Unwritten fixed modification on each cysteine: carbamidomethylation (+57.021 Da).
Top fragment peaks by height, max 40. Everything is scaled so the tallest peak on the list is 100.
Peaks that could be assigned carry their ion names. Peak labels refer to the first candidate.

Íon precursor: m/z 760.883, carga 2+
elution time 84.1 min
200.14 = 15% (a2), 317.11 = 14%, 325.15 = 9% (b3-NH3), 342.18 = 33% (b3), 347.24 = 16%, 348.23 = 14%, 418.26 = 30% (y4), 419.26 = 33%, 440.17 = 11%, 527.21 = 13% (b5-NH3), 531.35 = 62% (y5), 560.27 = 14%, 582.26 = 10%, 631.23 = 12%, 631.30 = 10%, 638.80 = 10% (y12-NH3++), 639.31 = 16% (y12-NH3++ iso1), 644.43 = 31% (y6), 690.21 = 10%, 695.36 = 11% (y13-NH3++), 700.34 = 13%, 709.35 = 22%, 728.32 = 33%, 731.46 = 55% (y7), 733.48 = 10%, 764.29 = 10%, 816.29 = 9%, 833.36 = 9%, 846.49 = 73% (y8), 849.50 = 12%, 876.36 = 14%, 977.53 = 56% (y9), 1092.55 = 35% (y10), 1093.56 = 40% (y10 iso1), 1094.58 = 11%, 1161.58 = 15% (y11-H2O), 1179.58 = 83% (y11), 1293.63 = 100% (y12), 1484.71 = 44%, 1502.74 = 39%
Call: NLNSDMDSILASLK, very strong, 99%
Molecular formula: C63H109N17O24S
Calculated monoisotopic mass: 1519.7552 Da
Share of listed intensity explained: 65%
Bonds covered: 9 of 13
Stretches of unproven order: N1-L2, A11-K14

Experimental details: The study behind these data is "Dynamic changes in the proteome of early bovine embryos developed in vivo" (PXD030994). The sample is from Bos taurus. The protein sample was treated with trypsin for digestion. Acquisition was done on timsTOF Pro.